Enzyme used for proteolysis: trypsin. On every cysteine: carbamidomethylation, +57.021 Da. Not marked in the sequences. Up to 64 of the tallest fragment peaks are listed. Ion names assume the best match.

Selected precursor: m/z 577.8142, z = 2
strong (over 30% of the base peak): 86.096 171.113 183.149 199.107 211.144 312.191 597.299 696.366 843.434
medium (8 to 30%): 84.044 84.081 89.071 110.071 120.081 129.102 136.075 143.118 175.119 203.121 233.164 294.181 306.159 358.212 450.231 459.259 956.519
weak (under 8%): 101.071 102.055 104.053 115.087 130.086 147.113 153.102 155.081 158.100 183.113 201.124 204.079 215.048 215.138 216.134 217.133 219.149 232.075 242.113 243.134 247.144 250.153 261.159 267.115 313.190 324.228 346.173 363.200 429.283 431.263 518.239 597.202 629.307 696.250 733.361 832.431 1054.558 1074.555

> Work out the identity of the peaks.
[(86.096, "imm. L/I"), (120.081, "imm. F"), (171.113, "a2"), (175.119, "y1"), (183.149, "int(PL-CO)"), (199.107, "b2"), (211.144, "int(PL)"), (219.149, "int(FV-CO)"), (233.164, "int(LF-CO)"), (247.144, "int(FV)"), (261.159, "int(LF)"), (294.181, "b3-H2O"), (312.191, "b3"), (346.173, "y3-NH3"), (358.212, "int(PLF)"), (363.200, "y3"), (431.263, "a4"), (450.231, "y4"), (459.259, "b4"), (597.299, "y5"), (696.366, "y6"), (843.434, "y7"), (956.519, "y8")]

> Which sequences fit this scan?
{"TPLFVFSSTR": "almost certain"}